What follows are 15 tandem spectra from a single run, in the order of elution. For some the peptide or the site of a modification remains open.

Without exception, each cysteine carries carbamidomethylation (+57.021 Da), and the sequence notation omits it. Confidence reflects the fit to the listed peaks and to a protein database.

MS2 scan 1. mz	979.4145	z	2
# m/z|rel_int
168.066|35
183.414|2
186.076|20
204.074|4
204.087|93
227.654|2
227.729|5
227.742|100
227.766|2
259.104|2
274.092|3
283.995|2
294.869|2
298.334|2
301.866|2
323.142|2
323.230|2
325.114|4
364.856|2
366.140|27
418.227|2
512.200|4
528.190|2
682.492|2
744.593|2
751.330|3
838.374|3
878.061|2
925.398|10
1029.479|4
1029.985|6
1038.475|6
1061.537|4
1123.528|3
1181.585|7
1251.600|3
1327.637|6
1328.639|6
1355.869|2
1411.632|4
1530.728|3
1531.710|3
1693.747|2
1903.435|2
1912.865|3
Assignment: NSGNSSCGGVISSSSSNNSR
ID confidence: 0.90
Backbone bonds with an ion: 7 of 19
Peak identities:
259.104	b(3)+
751.330	y(7)+
838.374	y(8)+
925.398	y(9)+
1038.475	y(10)+
1251.600	y(13)+
1411.632	y(14)+

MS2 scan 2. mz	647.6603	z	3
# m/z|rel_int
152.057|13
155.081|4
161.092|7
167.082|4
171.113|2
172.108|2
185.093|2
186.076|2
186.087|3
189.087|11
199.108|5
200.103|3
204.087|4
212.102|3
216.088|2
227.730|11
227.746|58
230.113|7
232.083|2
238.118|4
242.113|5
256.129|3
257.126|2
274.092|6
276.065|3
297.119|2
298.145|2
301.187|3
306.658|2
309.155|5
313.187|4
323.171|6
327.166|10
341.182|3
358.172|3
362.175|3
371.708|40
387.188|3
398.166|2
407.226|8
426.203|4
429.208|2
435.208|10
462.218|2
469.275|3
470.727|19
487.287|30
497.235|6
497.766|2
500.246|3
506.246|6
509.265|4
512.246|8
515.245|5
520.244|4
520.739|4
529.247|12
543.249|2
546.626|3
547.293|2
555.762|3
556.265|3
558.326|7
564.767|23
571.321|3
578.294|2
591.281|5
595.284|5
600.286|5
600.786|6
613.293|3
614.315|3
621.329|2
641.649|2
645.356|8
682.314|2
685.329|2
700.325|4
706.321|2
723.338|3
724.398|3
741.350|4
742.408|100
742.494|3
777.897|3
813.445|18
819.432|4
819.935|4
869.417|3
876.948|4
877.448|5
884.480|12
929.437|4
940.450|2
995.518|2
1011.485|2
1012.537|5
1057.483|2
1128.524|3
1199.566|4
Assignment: STPTQGQTQQAAPSAPGSVK
ID confidence: 0.99
Backbone bonds with an ion: 11 of 19
Peak identities:
155.081	int. PG
161.092	a(2)+
167.082	int. PS-H2O
171.113	int. TP-CO
172.108	int. QA-CO
185.093	int. PS
186.087	int. QG
189.087	b(2)+
199.108	int. TP
200.103	int. QA
212.102	int. TQ-H2O
230.113	int. TQ
238.118	int. APS-H2O
242.113	int. PGS
256.129	int. APS
257.126	int. QQ
309.155	int. PTQ-H2O
327.166	int. PTQ
341.182	int. PGSV
358.172	int. QTQ
371.708	y(8)++
387.188	b(4)+
407.226	y(9)++
429.208	int. TQQA
469.275	y(5)-H2O+
487.287	y(5)+
497.235	b(5)-H2O+
497.766	y(11)-H2O++
512.246	int. PTQGQ
515.245	b(5)+
558.326	y(6)+
613.293	int. PTQGQT
621.329	y(13)++
641.649	prec-H2O+++
645.356	y(7)+
682.314	b(7)-H2O+
700.325	b(7)+
724.398	y(8)-H2O+
742.408	y(8)+
777.897	y(16)++
813.445	y(9)+
876.948	y(18)++
877.448	y(18)++ isotope
884.480	y(10)+
929.437	b(9)+
995.518	y(11)-NH3+
1012.537	y(11)+
1057.483	b(10)+
1128.524	b(11)+
1199.566	b(12)+

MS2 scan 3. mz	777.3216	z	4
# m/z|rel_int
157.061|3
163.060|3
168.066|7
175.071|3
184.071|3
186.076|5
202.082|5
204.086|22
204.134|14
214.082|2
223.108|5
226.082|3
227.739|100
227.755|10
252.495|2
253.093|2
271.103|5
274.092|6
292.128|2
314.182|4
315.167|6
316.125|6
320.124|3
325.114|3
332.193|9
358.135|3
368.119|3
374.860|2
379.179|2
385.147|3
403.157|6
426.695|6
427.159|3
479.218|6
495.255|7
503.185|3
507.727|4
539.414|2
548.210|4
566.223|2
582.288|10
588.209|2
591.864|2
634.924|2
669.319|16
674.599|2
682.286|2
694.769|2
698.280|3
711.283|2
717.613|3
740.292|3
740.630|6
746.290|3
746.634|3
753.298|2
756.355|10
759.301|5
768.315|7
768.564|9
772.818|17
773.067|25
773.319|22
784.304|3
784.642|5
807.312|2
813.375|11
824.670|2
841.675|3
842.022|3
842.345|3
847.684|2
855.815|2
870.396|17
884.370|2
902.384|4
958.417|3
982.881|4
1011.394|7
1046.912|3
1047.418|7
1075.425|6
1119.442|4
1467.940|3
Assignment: SGGNSYGSSGSSYNTGSHGGYGAGSGGSSSYQGK
ID confidence: 0.99
Backbone bonds with an ion: 17 of 33
Peak identities:
184.071	b(3)-H2O+
202.082	b(3)+
204.134	y(2)+
292.128	int. YGA
314.182	y(3)-H2O+
315.167	y(3)-NH3+
316.125	b(4)+
332.193	y(3)+
385.147	b(5)-H2O+
403.157	b(5)+
426.695	y(9)-H2O++
479.218	y(10)++
495.255	y(4)+
507.727	y(11)++
548.210	b(6)-H2O+
566.223	b(6)+
582.288	y(5)+
669.319	y(6)+
756.355	y(7)+
772.818	prec-H2O++++
773.067	prec-NH3++++
773.319	prec-NH3++++ isotope
813.375	y(8)+
842.345	y(19)-NH3++
847.684	y(28)+++
870.396	y(9)+
958.417	y(21)++
982.881	b(21)++
1011.394	b(22)++
1046.912	b(23)++
1047.418	b(23)++ isotope
1075.425	b(24)++

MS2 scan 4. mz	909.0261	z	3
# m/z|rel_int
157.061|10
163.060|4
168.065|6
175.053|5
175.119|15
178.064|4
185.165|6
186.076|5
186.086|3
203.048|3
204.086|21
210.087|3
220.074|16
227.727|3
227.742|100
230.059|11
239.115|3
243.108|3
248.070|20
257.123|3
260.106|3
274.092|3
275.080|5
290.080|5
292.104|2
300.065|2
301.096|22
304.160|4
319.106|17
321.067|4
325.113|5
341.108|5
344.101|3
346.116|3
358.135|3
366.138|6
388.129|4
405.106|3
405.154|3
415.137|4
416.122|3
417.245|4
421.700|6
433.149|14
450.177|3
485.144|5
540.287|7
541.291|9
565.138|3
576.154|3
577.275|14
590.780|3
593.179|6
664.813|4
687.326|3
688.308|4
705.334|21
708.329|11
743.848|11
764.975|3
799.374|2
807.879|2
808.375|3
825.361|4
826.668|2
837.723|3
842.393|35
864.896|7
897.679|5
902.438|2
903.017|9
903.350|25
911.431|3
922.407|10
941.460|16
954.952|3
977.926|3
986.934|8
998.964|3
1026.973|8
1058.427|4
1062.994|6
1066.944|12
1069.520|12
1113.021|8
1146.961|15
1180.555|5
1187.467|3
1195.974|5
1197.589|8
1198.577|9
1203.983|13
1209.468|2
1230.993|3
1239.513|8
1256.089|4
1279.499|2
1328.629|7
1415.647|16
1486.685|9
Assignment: CSANCCEDNQASMQQVHQCIER
ID confidence: 0.99
Backbone bonds with an ion: 19 of 21
Peak identities:
175.119	y(1)+
186.086	int. AN
220.074	a(2)+
230.059	b(2)-H2O+
243.108	int. NQ
248.070	b(2)+
257.123	int. QQ
260.106	int. MQ
275.080	int. NC
290.080	int. CE
301.096	b(3)-H2O+
304.160	y(2)+
319.106	b(3)+
321.067	int. CC
346.116	int. ANC
358.135	int. DNQ
405.106	int. CED
405.154	a(4)+
415.137	b(4)-H2O+
416.122	b(4)-NH3+
417.245	y(3)+
421.700	y(6)++
433.149	b(4)+
565.138	int. CCED
576.154	b(5)-NH3+
577.275	y(4)+
590.780	y(9)-NH3++
593.179	b(5)+
664.813	y(10)++
687.326	y(5)-H2O+
688.308	y(5)-NH3+
705.334	y(5)+
708.329	y(11)++
743.848	y(12)++
807.879	y(13)++
808.375	y(13)++ isotope
825.361	y(6)-NH3+
826.668	y(20)+++
842.393	y(6)+
864.896	y(14)++
903.017	prec-H2O+++
903.350	prec-NH3+++
922.407	y(15)++
941.460	y(7)+
977.926	y(16)-H2O++
986.934	y(16)++
1058.427	y(17)-NH3++
1066.944	y(17)++
1069.520	y(8)+
1146.961	y(18)++
1180.555	y(9)-NH3+
1203.983	y(19)++
1230.993	y(20)-NH3++
1239.513	y(20)++
1328.629	y(10)+
1415.647	y(11)+
1486.685	y(12)+

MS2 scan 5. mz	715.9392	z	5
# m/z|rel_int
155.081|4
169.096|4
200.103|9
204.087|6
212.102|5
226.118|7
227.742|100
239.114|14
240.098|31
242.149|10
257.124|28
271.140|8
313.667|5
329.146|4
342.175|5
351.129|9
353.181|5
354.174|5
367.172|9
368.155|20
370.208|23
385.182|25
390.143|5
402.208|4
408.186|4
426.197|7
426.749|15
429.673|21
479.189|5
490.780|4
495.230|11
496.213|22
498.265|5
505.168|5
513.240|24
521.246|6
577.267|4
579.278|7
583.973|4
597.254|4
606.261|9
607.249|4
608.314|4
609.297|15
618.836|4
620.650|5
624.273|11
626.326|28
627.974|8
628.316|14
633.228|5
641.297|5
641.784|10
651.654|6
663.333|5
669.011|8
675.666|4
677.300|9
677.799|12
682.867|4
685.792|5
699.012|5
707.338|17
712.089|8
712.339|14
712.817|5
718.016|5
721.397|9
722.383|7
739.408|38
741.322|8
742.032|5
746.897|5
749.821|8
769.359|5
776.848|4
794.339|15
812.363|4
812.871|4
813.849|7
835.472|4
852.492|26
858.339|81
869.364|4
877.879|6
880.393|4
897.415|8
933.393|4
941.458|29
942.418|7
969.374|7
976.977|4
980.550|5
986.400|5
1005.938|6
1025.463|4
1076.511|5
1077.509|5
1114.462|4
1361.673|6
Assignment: SSGPPPPSGSSGSEAAAGAAAPASQHPATGTGAVQTEAMK
ID confidence: 0.90
Backbone bonds with an ion: 10 of 39
Peak identities:
329.146	b(4)+
354.174	y(6)++
408.186	b(5)-H2O+
426.197	b(5)+
579.278	y(5)+
627.974	y(19)+++
651.654	y(20)+++
699.012	y(22)+++
707.338	b(8)+
712.339	prec-H2O^5
718.016	y(23)+++
941.458	y(19)++
976.977	y(20)++
1076.511	y(23)++
1361.673	y(14)+
Probably mixed in: QQQQLLIQQQQQQQQQPQQNHM[Oxidation]S, 4+, precursor 716.10. Ions: b(2)+ 257.124, b(3)+ 385.182, y(3)+ 390.143, b(4)+ 513.240, b(5)+ 626.326, b(6)+ 739.408, b(7)+ 852.492, b(8)+ 980.550

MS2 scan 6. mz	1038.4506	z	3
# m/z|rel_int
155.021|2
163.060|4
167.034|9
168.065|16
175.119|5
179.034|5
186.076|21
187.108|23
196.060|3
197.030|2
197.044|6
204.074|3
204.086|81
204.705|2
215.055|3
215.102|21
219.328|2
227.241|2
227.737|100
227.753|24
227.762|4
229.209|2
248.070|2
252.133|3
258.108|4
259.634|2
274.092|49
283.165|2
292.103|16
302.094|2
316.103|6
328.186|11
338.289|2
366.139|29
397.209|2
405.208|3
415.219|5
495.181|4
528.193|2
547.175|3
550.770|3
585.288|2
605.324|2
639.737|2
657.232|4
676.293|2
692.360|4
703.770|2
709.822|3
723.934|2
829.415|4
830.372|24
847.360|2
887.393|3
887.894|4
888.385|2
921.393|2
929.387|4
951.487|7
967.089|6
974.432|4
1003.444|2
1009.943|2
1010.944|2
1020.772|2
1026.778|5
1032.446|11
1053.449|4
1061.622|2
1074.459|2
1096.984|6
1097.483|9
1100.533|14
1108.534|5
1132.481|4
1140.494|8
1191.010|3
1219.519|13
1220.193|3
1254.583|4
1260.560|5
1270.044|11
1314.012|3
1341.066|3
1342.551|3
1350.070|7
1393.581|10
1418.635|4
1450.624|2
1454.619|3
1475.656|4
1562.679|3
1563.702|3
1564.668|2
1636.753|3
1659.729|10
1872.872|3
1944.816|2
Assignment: DVLSCTGTSSSASSNPSGGTCPSSHSSLTER
ID confidence: 0.99
Backbone bonds with an ion: 23 of 30
Peak identities:
175.119	y(1)+
187.108	a(2)+
215.102	b(2)+
328.186	b(3)+
397.209	b(4)-H2O+
405.208	y(3)+
415.219	b(4)+
550.770	y(10)++
605.324	y(5)+
676.293	b(6)+
692.360	y(6)+
709.822	y(13)++
829.415	y(7)+
830.372	y(16)++
887.393	y(17)++
887.894	y(17)++ isotope
921.393	b(9)+
929.387	y(28)+++
967.089	y(29)+++
974.432	y(19)++
1009.943	y(20)++
1032.446	prec-H2O+++
1053.449	y(21)++
1096.984	y(22)++
1097.483	y(22)++ isotope
1100.533	y(10)+
1140.494	y(23)++
1191.010	y(24)++
1219.519	y(25)++
1260.560	y(11)+
1270.044	y(26)++
1341.066	y(27)-H2O++
1350.070	y(27)++
1393.581	y(28)++
1418.635	y(13)+
1454.619	b(15)+
1475.656	y(14)+
1562.679	y(15)+
1659.729	y(16)+

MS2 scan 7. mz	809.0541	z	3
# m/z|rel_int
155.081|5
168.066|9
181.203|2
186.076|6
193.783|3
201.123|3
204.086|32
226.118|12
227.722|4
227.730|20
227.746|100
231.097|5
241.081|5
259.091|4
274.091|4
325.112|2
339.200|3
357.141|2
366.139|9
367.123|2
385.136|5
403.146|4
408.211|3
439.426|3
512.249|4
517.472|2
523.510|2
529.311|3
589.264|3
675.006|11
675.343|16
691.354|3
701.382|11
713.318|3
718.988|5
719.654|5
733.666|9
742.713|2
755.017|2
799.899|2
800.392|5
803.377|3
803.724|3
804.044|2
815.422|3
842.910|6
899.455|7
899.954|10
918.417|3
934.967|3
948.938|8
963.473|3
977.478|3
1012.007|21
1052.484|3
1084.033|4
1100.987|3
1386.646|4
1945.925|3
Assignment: EEGSPGALSTSTVEGAHNPPVSSSK
ID confidence: 0.90
Backbone bonds with an ion: 9 of 24
Peak identities:
226.118	int. PGA
231.097	a(2)+
241.081	b(2)-H2O+
259.091	b(2)+
339.200	int. PGAL
385.136	b(4)-H2O+
403.146	b(4)+
408.211	y(4)+
701.382	y(7)+
803.377	prec-NH3+++
815.422	y(8)+
842.910	y(17)++
899.455	y(18)++
899.954	y(18)++ isotope
934.967	y(19)++
963.473	y(20)++
1012.007	y(21)++
1084.033	y(23)++

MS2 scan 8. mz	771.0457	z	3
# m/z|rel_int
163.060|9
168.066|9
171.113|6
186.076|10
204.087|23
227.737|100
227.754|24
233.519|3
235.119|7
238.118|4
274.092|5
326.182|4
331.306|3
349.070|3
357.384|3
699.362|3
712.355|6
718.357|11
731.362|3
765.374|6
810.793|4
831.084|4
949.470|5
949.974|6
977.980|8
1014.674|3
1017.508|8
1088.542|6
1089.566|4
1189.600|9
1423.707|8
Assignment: TGPTGGFQAAPHTAGPYSQAAPAR
ID confidence: 0.90
Backbone bonds with an ion: 7 of 23
Peak identities:
238.118	b(3)-H2O+
326.182	y(3)-NH3+
712.355	y(14)++
718.357	y(22)+++
765.374	prec-NH3+++
949.470	y(19)++
949.974	y(19)++ isotope
977.980	y(20)++
1017.508	y(10)+
1088.542	y(11)+
1189.600	y(12)+
1423.707	y(14)+

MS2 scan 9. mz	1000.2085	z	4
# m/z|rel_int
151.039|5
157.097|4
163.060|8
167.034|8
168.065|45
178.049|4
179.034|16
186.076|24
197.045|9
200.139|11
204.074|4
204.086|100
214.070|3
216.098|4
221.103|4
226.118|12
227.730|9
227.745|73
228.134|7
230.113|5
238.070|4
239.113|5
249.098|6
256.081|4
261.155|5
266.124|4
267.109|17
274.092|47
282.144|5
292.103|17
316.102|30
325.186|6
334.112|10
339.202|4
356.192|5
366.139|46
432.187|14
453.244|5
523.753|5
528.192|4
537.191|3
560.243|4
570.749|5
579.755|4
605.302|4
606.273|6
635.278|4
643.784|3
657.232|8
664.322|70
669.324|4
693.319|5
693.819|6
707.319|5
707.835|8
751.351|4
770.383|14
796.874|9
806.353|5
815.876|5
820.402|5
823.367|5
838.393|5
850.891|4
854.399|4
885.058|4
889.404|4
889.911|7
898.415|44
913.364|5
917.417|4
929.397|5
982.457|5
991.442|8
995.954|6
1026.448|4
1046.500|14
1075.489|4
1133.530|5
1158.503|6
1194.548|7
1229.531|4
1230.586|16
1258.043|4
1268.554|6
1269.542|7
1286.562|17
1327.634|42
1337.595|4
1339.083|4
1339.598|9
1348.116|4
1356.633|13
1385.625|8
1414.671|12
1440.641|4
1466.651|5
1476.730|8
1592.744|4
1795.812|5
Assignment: NIQQDNSEAGTQPQVQTDGQQTSQSPPSPELTSEENK
ID confidence: 0.90
Backbone bonds with an ion: 15 of 36
Peak identities:
200.139	a(2)+
228.134	b(2)+
230.113	int. AGT
261.155	y(2)+
282.144	int. SPP
325.186	int. PQV
356.192	b(3)+
453.244	int. QPQV
523.753	y(9)++
606.273	y(5)+
664.322	y(12)++
669.324	int. PQVQTD
707.319	y(6)+
707.835	y(13)++
820.402	y(7)+
929.397	b(8)+
995.954	prec-NH3++++
1046.500	y(9)+
1133.530	y(10)+
1158.503	b(11)+
1194.548	y(22)++
1230.586	y(11)+
1268.554	b(12)-H2O+
1269.542	b(12)-NH3+
1286.562	b(12)+
1327.634	y(12)+
1348.116	y(25)-NH3++
1356.633	y(25)++
1414.671	y(13)+
1592.744	b(15)-H2O+

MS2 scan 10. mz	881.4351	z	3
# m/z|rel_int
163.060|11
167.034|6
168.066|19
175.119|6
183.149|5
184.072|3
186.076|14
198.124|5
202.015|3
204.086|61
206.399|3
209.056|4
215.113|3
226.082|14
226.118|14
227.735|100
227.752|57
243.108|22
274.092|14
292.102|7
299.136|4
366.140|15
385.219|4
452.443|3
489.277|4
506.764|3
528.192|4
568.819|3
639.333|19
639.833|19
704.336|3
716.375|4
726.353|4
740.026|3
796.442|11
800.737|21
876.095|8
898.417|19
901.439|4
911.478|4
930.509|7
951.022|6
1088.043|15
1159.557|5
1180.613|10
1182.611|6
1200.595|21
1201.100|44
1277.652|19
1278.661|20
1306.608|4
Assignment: NQPQPLTNQSEQPPATDGLHSNLR
ID confidence: 0.90
Backbone bonds with an ion: 9 of 23
Peak identities:
175.119	y(1)+
215.113	a(2)+
226.082	b(2)-NH3+
243.108	b(2)+
385.219	y(3)-NH3+
489.277	y(4)+
506.764	y(9)++
639.333	y(12)++
639.833	y(12)++ isotope
796.442	y(7)+
800.737	y(22)+++
911.478	y(8)+
1088.043	y(20)++
1180.613	y(11)+
1200.595	y(22)++
1201.100	y(22)++ isotope
1277.652	y(12)+
1278.661	y(12)+ isotope

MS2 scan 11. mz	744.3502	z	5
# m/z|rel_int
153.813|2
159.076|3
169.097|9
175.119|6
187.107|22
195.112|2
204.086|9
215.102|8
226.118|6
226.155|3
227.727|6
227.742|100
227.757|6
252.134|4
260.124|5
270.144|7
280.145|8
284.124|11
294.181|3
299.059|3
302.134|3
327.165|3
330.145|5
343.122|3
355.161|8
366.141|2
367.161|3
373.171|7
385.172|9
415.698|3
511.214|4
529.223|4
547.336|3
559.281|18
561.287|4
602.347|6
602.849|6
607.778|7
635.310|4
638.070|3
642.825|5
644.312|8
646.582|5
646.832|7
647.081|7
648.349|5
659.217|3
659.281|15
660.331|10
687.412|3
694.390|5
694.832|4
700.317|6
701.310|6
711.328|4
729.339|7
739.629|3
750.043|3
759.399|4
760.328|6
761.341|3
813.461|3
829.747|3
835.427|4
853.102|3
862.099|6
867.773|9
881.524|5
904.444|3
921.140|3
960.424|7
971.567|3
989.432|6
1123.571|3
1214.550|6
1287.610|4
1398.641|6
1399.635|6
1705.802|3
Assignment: SATPATDGSATPATDGSVTPATDGSITPATDGSVTPATDR
ID confidence: 0.90
Backbone bonds with an ion: 10 of 39
Peak identities:
159.076	b(2)+
175.119	y(1)+
260.124	b(3)+
280.145	y(5)++
559.281	y(5)+
635.310	y(13)-H2O++
644.312	y(13)++
660.331	y(6)+
694.832	y(14)++
701.310	b(8)+
759.399	y(7)+
960.424	b(11)+
1287.610	y(13)+

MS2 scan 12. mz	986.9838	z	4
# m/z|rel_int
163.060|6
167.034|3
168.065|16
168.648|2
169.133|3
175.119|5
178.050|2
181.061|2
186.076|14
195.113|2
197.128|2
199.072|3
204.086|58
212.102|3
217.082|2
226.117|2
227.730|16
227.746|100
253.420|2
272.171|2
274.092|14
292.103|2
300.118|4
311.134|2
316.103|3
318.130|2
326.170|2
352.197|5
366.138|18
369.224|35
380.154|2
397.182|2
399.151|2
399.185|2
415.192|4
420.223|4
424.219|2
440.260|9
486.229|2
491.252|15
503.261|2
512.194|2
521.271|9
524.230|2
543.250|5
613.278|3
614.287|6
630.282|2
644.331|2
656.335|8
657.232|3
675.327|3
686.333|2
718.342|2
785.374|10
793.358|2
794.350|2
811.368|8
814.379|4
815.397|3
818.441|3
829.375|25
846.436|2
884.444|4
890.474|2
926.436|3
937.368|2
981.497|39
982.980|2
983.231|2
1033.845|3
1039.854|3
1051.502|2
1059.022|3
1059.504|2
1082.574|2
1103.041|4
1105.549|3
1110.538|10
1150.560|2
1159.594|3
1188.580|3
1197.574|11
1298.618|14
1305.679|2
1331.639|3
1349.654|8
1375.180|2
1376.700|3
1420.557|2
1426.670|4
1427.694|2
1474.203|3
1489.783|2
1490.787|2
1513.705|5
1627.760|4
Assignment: GGTQAQASQPPPQTPTVASETVALNSQTSEPVESEAPPR
ID confidence: 0.99
Backbone bonds with an ion: 19 of 38
Peak identities:
175.119	y(1)+
272.171	y(2)+
300.118	int. SET-H2O
318.130	int. SET
326.170	int. EPV
352.197	y(3)-NH3+
369.224	y(3)+
397.182	b(5)-H2O+
415.192	b(5)+
420.223	int. QPPP
424.219	int. PPQT
440.260	y(4)+
491.252	y(9)++
521.271	int. PPPQT
543.250	b(6)+
613.278	int. PVESEA
614.287	b(7)+
656.335	y(6)+
785.374	y(7)+
811.368	b(9)-H2O+
814.379	y(15)++
829.375	b(9)+
884.444	y(8)+
926.436	b(10)+
981.497	y(9)+
1110.538	y(10)+
1197.574	y(11)+
1298.618	y(12)+
1331.639	b(14)-H2O+
1426.670	y(13)+
1513.705	y(14)+
1627.760	y(15)+

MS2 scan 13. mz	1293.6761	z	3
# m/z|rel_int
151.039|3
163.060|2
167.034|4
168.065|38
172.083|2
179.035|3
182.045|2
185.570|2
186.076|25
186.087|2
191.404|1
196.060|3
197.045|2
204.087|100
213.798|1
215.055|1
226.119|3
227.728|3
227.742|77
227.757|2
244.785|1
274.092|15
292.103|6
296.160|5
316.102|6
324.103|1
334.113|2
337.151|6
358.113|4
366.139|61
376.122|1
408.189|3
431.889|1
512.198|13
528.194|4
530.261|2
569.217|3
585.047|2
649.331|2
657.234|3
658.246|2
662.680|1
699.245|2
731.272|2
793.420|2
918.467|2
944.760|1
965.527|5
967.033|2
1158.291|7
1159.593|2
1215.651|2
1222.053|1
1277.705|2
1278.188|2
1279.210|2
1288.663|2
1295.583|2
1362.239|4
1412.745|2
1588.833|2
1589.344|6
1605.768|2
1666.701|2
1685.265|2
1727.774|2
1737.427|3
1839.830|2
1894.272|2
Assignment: [Gln->pyro-Glu]-QPQAPPTPQQTPAPQTQGLPTQAQATPQHQQQLLLK
ID confidence: 0.60
Peak identities:
337.151	b(3)+
408.189	b(4)+
965.527	y(17)++
1277.705	y(23)++
1588.833	y(29)++
1589.344	y(29)++ isotope

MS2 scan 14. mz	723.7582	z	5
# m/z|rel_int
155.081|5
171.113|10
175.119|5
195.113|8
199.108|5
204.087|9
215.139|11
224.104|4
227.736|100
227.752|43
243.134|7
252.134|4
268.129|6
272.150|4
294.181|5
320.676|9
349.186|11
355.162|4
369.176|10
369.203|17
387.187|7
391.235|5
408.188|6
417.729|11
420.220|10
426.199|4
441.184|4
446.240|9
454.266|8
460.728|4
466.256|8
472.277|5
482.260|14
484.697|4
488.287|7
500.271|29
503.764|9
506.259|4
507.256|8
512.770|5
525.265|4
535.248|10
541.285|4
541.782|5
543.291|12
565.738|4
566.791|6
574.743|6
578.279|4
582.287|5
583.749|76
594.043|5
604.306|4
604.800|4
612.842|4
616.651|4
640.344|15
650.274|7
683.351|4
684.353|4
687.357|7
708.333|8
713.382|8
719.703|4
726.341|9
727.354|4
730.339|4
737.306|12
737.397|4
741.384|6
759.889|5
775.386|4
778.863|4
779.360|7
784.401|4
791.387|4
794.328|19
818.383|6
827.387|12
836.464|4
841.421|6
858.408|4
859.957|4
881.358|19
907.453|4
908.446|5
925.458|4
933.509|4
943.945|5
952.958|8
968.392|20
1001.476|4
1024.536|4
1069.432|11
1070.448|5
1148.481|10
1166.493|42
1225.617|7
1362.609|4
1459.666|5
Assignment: ELSGLPSGPSVGSGPPPPPPGPPPPPVPTSSGSDDSASR
ID confidence: 0.99
Backbone bonds with an ion: 24 of 38
Peak identities:
155.081	int. GP
171.113	int. GL
175.119	y(1)+
195.113	int. PP
199.108	int. PT
215.139	a(2)+
243.134	b(2)+
252.134	int. GPP
268.129	y(5)++
294.181	int. PPV
349.186	int. GPPP
369.176	b(4)-H2O+
387.187	b(4)+
391.235	int. PPPV
420.220	y(4)+
426.199	int. PSGPS
441.184	y(9)++
446.240	int. PPPPG
472.277	a(5)+
482.260	b(5)-H2O+
484.697	y(10)++
488.287	int. PPPPV
500.271	b(5)+
525.265	int. PSGPSV
535.248	y(5)+
543.291	int. PPPPPG
574.743	y(12)-H2O++
583.749	y(12)++
650.274	y(6)+
684.353	b(7)+
713.382	a(8)+
730.339	y(15)++
737.306	y(7)+
741.384	b(8)+
778.863	y(16)++
779.360	y(16)++ isotope
794.328	y(8)+
818.383	y(17)-H2O++
827.387	y(17)++
881.358	y(9)+
907.453	b(10)-H2O+
925.458	b(10)+
943.945	y(20)-H2O++
952.958	y(20)++
968.392	y(10)+
1001.476	y(21)++
1024.536	b(11)+
1069.432	y(11)+
1148.481	y(12)-H2O+
1166.493	y(12)+
1225.617	b(14)+
1362.609	y(14)+
1459.666	y(15)+

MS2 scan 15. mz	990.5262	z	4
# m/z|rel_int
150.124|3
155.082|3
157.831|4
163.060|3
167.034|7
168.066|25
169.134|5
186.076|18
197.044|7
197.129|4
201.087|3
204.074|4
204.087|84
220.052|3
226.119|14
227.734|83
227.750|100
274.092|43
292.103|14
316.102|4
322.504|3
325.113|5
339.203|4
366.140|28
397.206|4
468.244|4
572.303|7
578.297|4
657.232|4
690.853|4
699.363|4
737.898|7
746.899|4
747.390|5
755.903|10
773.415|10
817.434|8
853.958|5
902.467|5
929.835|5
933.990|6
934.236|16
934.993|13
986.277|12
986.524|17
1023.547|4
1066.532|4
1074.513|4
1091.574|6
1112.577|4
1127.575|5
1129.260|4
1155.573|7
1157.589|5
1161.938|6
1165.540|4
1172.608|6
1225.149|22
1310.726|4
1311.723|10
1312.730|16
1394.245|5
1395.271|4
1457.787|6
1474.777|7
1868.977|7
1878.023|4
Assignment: QPTLHGPTPATAPQLPVAEALPEPAPPKEPSGPLPEQAK
ID confidence: 0.90
Backbone bonds with an ion: 11 of 38
Peak identities:
226.119	b(2)+
339.203	int. PQL
397.206	int. PVAE
468.244	int. LPEQ
572.303	y(5)+
578.297	b(12)-NH3++
690.853	b(14)-NH3++
699.363	b(14)++
737.898	y(14)++
746.899	b(15)-H2O++
747.390	b(15)-NH3++
755.903	b(15)++
773.415	y(15)++
853.958	b(17)++
929.835	y(27)+++
934.993	y(18)++
986.277	prec-NH3++++
986.524	prec-NH3++++ isotope
1023.547	y(10)+
1091.574	y(21)++
1155.573	b(12)-NH3+
1172.608	b(12)+
1225.149	y(24)++
1394.245	y(27)++
1474.777	y(14)+
1868.977	y(18)+

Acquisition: Protein cleavage by trypsin. Fragmentation type: HCD.